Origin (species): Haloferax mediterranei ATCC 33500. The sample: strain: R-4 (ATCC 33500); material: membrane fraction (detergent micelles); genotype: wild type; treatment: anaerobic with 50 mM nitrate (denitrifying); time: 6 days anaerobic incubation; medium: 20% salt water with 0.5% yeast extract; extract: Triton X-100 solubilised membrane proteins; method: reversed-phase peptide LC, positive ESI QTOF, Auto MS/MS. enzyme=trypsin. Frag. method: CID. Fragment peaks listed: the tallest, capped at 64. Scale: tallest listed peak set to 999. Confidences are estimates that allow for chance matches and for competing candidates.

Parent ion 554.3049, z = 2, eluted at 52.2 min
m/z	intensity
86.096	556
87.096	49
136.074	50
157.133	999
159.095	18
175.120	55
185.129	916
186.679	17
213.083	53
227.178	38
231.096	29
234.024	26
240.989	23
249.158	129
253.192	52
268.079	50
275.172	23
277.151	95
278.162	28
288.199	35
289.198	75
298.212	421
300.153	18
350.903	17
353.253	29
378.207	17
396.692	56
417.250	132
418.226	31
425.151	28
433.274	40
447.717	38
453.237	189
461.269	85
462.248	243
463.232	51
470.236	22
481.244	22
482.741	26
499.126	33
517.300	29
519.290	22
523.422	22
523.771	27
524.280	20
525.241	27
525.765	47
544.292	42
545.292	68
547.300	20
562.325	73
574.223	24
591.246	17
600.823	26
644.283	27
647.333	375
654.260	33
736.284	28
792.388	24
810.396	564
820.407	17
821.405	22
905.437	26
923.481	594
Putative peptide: AILYTEEIR
How sure: almost certain, 99%
Modifications: none
Chemical formula: C50H82N12O16
Theoretical neutral mass: 1106.5972 Da
Error: -1.7 ppm
Intensity explained: 78%
Backbone bonds with an ion: 7 of 8
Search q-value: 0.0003
Protein match: Large ribosomal subunit protein uL29 (rpmC, I3R7Q2)
Organism: Haloferax mediterranei
Neutral mass: 1106.595 Da
Matched peaks: Imm-L/I at 86.096, Imm-Y at 136.074, a2 at 157.133, y1 at 175.120, b2 at 185.129, internal TE at 231.096, y2 at 288.199, b3 at 298.212, y6-H2O 2+ at 396.692, y3 at 417.250, y7-H2O 2+ at 453.237, b4 at 461.269, y7 2+ at 462.248, p-H2O 2+ at 545.292, b5 at 562.325, y5 at 647.333, y6-H2O at 792.388, y6 at 810.396, b7 at 820.407, y7 at 923.481